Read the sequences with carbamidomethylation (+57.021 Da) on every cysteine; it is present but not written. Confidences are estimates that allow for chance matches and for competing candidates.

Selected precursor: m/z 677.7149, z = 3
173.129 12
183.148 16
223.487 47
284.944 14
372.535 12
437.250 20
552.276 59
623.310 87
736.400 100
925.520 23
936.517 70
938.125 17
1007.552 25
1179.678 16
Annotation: 437.250 y3, 552.276 y4, 623.310 y5, 736.400 y6, 936.517 y8, 1007.552 y9, 925.520 b8
Peptide call: KVPLPEFNVATVIADVYR
Confidence: fairly confident, 90%
Modifications: none
Formula: C95H151N23O26
Error: +1.4 ppm
Matched intensity: 74%
Backbone bonds with an ion: 7 of 17
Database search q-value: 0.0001
Protein's organism: Nitrososphaera viennensis

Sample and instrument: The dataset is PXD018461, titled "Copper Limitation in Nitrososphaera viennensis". Organism(s): Nitrososphaera viennensis EN76. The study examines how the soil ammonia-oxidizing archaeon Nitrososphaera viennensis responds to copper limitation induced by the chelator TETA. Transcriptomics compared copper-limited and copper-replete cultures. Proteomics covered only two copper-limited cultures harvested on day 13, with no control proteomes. Experimental condition: strain: EN76; material: cells; treatment: copper limitation (TETA chelator); time: 13 days; extract: TRIzol protein extract. The protease used was trypsin. MS/MS acquired on Q Exactive Plus. These are deconvoluted peaks, so an ion of higher charge, the precursor included, can appear at its 1+ m/z.